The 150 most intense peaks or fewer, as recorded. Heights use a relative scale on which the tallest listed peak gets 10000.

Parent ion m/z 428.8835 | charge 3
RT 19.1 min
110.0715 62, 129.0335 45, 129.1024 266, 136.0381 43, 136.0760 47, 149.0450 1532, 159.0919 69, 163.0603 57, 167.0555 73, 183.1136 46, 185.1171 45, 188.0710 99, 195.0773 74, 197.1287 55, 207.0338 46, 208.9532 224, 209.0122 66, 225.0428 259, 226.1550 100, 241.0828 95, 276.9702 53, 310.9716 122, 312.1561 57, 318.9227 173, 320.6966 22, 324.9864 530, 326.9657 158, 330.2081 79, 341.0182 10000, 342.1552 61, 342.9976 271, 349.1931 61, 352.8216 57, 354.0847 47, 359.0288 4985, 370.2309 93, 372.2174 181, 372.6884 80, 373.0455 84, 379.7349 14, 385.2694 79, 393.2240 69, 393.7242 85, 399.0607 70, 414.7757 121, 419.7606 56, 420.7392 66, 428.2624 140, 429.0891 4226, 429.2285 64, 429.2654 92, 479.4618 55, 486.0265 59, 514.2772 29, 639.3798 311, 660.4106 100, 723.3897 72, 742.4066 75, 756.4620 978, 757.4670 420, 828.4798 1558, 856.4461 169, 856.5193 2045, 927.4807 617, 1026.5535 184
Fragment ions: {"342.1552": "y2 +HW", "742.4066": "y6", "927.4807": "y8 +AN", "1026.5535": "y9 +V", "856.4461": "b8", "241.0828": "b2-18", "110.0715": "immonium H", "159.0919": "immonium W"}
Leading candidate: EEVANGKKSHW
Confidence in the match: 0.90
Modified residues: none | Molecular formula: C56H85N17O18 | Precursor mass error: +2.2 ppm | Intensity explained: 4% | Backbone bonds with an ion: 5 of 10 | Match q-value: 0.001 | Protein's organism: Homo sapiens

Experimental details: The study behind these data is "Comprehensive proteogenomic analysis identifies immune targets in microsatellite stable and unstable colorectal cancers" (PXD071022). The sample is from Homo sapiens. The sample: material: primary tumor tissue (colon); clinical group: colorectal signet ring cell carcinoma; extract: HLA class I peptides (W6/32 immunoprecipitation). Digestion protocol: none (no protease). Instrument for these spectra: Orbitrap Ascend.